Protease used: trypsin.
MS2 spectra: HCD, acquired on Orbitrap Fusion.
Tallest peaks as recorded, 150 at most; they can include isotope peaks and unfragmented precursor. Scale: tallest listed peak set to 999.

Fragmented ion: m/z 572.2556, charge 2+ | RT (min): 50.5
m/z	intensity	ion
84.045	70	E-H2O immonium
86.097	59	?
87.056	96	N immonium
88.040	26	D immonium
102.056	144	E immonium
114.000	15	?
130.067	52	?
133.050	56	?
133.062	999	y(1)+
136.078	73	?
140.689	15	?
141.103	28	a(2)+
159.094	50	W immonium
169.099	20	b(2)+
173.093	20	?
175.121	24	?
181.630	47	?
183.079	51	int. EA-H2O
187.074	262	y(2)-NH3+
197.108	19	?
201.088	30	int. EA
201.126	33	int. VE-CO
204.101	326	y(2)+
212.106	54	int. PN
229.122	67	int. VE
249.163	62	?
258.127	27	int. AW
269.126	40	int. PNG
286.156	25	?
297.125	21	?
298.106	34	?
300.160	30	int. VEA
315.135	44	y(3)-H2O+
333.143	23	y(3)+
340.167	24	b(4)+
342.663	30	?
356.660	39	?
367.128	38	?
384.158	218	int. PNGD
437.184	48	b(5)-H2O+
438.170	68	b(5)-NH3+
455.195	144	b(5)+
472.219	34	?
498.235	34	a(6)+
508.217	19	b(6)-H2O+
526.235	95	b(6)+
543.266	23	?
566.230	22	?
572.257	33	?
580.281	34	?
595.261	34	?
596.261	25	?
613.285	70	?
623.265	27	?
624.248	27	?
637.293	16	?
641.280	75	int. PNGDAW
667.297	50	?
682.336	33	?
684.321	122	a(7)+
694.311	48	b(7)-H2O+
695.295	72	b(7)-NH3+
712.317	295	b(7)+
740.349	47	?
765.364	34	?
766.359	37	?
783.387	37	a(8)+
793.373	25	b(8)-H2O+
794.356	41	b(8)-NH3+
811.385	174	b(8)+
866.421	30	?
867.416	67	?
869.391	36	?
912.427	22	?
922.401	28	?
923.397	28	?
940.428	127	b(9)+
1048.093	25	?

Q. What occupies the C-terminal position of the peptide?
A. Asparagine, written N.

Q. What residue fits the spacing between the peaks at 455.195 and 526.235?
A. The gap equals 71.040 and corresponds to alanine (A), which has a residue mass of 71.037.

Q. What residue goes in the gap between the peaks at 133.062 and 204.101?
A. That is a gap of 71.039, so it matches alanine (A) (residue mass 71.037).

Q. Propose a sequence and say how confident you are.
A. APNGDAWVEAN, 99%

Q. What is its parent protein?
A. Heat shock 70 kDa protein 9, mitochondrial (HSP70-9, Q8GUM2), residues 146 to 156; number of other genes with the same peptide: 5.

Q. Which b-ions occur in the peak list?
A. b2, b4, b5, b6, b7, b8 and b9.

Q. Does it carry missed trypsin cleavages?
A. Missed sites: 0.